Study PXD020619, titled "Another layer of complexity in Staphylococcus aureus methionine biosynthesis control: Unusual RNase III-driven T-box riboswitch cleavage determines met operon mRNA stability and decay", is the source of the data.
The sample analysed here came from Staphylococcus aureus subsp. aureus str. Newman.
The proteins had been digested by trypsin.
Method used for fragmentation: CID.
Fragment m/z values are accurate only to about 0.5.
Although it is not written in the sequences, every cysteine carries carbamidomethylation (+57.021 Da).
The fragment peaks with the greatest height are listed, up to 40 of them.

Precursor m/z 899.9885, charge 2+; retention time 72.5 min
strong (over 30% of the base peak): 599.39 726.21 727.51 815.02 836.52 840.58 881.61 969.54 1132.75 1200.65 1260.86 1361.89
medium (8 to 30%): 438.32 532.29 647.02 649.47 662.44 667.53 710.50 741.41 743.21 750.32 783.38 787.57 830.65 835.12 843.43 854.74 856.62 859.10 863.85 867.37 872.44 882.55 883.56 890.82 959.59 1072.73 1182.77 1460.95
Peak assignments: [(599.39, "y6"), (727.51, "y7"), (840.58, "y8"), (969.54, "y9"), (1132.75, "y10"), (1260.86, "y11"), (1361.89, "y12"), (1460.95, "y13"), (815.02, "y15(2+)"), (843.43, "y16(2+)"), (438.32, "b5"), (667.53, "b7"), (830.65, "b8"), (959.59, "b9"), (1072.73, "b10"), (1200.65, "b11"), (710.50, "y7-17"), (649.47, "b7-18"), (1182.77, "b11-18")]
Best candidate: IGPAVTQYEIQPAQGVK (99%)
Modified residues: none
Formula: C81H131N21O25
Precursor error: -0.0 ppm
Bond coverage: 10 of 16
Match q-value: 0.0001
Protein match: DNA translocase FtsK (ftsK, P64164)
Position in protein: 367-383
Species: Staphylococcus aureus